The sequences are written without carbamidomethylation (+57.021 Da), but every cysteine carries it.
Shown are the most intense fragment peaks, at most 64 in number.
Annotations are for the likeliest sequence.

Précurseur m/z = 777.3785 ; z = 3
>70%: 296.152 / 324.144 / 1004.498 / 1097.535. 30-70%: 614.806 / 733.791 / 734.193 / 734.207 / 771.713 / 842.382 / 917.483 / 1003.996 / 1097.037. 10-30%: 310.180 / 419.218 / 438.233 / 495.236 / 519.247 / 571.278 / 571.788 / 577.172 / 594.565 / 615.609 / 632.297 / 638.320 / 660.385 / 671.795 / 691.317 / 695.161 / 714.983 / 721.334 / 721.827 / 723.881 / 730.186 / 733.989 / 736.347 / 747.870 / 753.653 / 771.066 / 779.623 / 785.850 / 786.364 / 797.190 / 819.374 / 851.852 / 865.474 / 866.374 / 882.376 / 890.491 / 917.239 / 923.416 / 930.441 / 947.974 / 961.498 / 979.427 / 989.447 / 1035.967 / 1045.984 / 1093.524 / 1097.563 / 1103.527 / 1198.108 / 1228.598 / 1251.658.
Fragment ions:
1004.498 y8
571.278 y9(2+) +H
1228.598 y10 +S
614.806 y10(2+)
1003.996 y16(2+)
1097.037 y17(2+) +W
324.144 b2 +HW
842.382 b6
989.447 b7 +F
495.236 b7(2+)
721.334 b11(2+)
785.850 b12(2+) +E
979.427 b15(2+) +CLN
1035.967 b16(2+) +L
419.218 b3-H2O
296.152 a2
771.713 prec-NH3(3+)
519.247 internal LFEE
1097.535 y17(2+) 13C
Plausible peptides:
1. HWLFEEFLSHDECLNLIK (0.80)
2. HWLFEEFLSHDECINLIK (0.15)
The I/L forms fit the peaks equally well.

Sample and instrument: The analysed material came from Adineta vaga. Sample details: material: whole animal soluble protein extract. Proteolysis: trypsin. What were the spectra measured on? timsTOF Pro.